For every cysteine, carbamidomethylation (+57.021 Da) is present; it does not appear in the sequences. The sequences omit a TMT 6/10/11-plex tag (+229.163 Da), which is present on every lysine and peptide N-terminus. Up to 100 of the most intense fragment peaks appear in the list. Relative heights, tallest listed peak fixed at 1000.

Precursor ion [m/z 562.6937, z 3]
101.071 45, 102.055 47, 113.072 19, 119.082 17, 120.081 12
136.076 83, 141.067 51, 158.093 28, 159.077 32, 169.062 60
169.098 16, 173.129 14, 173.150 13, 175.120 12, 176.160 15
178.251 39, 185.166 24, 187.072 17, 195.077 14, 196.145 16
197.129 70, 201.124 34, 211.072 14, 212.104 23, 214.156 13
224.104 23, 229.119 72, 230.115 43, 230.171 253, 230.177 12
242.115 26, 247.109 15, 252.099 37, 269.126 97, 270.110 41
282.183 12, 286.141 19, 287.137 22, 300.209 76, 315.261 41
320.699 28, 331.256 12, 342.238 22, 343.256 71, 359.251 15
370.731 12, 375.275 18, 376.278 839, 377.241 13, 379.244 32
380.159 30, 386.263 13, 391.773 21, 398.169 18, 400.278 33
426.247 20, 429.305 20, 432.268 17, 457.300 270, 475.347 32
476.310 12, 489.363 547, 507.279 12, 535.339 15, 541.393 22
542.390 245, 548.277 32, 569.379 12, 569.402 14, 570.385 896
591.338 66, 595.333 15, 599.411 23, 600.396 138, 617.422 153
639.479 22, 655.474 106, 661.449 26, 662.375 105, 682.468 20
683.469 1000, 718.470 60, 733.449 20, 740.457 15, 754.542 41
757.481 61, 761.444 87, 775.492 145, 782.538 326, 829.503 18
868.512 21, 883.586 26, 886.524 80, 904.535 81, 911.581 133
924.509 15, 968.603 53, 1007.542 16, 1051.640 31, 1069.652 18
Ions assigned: [(101.071, "immonium Q"), (102.055, "immonium E"), (141.067, "internal GT-H2O"), (159.077, "internal GT"), (169.062, "internal EG-H2O"), (187.072, "internal EG"), (201.124, "internal VE-CO"), (212.104, "internal TQ-H2O"), (229.119, "internal VE"), (230.115, "internal TQ"), (230.171, "cleaved tag"), (269.126, "internal GTQ-H2O"), (286.141, "internal VEG"), (287.137, "internal GTQ"), (315.261, "a1"), (343.256, "b1"), (359.251, "y1-NH3"), (376.278, "y1"), (379.244, "y5-H2O++"), (400.278, "b2"), (429.305, "a3"), (457.300, "b3"), (489.363, "y2"), (542.390, "a4"), (570.385, "b4"), (599.411, "y3-H2O"), (600.396, "y3-NH3"), (617.422, "y3"), (655.474, "a5"), (683.469, "b5"), (718.470, "y4"), (754.542, "a6"), (757.481, "y5-H2O"), (775.492, "y5"), (782.538, "b6"), (883.586, "a7"), (886.524, "y6-H2O"), (904.535, "y6"), (911.581, "b7"), (968.603, "b8"), (1051.640, "b9-H2O"), (1069.652, "b9")]
Top hit: IGGILVEGTQIK
Match confidence: 0.99
Mods: only the fixed ones | Molecular formula: C71[13C]8H138N16[15N]2O21 | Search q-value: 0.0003 | Source protein: Amidohydrolase (Dhaf_1389, B8G2C7) | Protein's organism: Desulfitobacterium hafniense | Observed mass: 1685.059 Da | Residues the ladder does not order: none

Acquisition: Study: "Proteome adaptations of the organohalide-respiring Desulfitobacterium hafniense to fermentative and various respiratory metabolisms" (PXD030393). Material from Desulfitobacterium hafniense DCB-2 was analysed. Recorded for this sample: strain: DCB-2; material: cells; extract: OFF-Gel peptide fraction; fraction: 07. Proteolytic enzyme: trypsin. Mass spectrometer Orbitrap Fusion Lumos, fragmentation HCD.